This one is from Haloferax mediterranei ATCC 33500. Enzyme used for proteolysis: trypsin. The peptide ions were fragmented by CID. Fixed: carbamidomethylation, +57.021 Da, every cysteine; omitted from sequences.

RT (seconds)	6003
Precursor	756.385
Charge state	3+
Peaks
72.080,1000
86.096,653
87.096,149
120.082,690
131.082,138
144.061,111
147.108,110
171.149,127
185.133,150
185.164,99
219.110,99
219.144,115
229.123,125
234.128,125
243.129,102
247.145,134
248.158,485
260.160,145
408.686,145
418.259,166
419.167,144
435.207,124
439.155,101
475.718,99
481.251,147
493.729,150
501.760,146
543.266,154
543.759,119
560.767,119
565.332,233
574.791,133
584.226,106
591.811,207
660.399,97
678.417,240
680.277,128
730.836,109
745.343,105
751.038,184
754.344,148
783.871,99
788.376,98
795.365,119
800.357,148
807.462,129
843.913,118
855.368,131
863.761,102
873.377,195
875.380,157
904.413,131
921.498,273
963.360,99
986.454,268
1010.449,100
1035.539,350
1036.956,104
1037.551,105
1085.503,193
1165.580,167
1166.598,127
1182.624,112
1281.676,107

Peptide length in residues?
19 residues.

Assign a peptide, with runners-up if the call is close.
ENHDITYIVFNNEIFGLTK (99%)

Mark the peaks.
72.080,V immonium
86.096,L/I immonium
120.082,F immonium
247.145,internal VF
248.158,y2
418.259,y4
493.729,b8++
543.266,b9++
565.332,y5
591.811,y10++
660.399,y6-H2O
678.417,y6
730.836,b12++
795.365,b13++
807.462,y7
855.368,b7-H2O
873.377,b7
921.498,y8
986.454,b8
1035.539,y9
1165.580,y10-NH3
1182.624,y10
1281.676,y11

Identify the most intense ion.
What appears at m/z 72.080 is V immonium, namely the immonium ion of valine.